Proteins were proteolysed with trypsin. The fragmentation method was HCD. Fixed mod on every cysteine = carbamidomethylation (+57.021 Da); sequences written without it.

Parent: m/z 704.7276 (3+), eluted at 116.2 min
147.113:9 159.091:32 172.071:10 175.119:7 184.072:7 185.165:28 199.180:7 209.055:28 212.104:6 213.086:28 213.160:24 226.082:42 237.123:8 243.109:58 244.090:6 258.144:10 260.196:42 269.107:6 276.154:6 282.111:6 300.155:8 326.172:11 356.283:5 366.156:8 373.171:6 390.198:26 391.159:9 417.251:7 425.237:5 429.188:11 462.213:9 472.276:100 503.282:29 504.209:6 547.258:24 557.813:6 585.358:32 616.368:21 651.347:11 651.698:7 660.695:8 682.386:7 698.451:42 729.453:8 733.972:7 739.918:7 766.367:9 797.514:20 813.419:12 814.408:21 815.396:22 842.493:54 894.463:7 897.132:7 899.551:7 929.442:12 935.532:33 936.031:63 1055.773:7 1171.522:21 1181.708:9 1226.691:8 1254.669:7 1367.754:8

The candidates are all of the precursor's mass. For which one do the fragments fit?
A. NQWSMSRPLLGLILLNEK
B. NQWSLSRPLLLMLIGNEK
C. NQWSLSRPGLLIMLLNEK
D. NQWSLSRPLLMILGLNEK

NQWSMSRPLLGLILLNEK, labeled A.

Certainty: almost certain
Assignments:
  147.113 y1
  276.154 y2
  390.198 y3
  503.282 y4
  616.368 y5
  729.453 y6
  899.551 y8
  842.493 y15²⁺
  935.532 y16²⁺
  243.109 b2
  429.188 b3
  258.144 y2-H2O
  373.171 y3-NH3
  226.082 b2-NH3
  462.213 internal SMSR
  159.091 immonium W
  936.031 y16²⁺ isotope